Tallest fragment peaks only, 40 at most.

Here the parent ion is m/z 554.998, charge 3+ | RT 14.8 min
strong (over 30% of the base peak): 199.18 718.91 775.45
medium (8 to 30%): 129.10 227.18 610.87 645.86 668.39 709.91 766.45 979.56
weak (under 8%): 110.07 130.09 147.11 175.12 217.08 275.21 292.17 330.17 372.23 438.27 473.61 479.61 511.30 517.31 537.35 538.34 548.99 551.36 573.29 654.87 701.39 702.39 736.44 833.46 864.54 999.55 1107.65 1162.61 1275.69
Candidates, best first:
#1 ILTDLKDKGQLYKK - almost certain, 99%
Molecular formula: C76H131N19O22 | Intensity explained: 84% | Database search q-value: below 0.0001 | Source protein: Methionine--tRNA ligase (Amuc_2103, B2UPN4) | Residues: 119-132 | Taxon: Akkermansia muciniphila | Order not shown by the fragments: D7-K8, G9-Q10
Peak assignments: 147.11 y1 +K, 275.21 y2 +K, 438.27 y3 +Y, 551.36 y4 +L, 736.44 y6 +GQ, 979.56 y8 +DK, 1107.65 y9 +K, 610.87 y10++ +L, 668.39 y11++ +D, 718.91 y12++ +T, 479.61 y12+++, 775.45 y13++ +L, 517.31 y13+++, 227.18 b2 +IL, 129.10 y1-H2O, 130.09 y1-NH3, 709.91 y12-H2O++, 766.45 y13-H2O++, 199.18 a2, 548.99 precursor-H2O+++, 217.08 int TD, 292.17 int YK, 330.17 int LTD

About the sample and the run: Species sampled: Akkermansia muciniphila ATCC BAA-835. The sample: strain: MucT (ATCC BAA-835); material: cells; medium: basal medium; treatment: vehicle control; time: 21 h. For digestion, trypsin was used. The mass spectrometer used was Orbitrap Exploris 480, with HCD as the fragmentation method.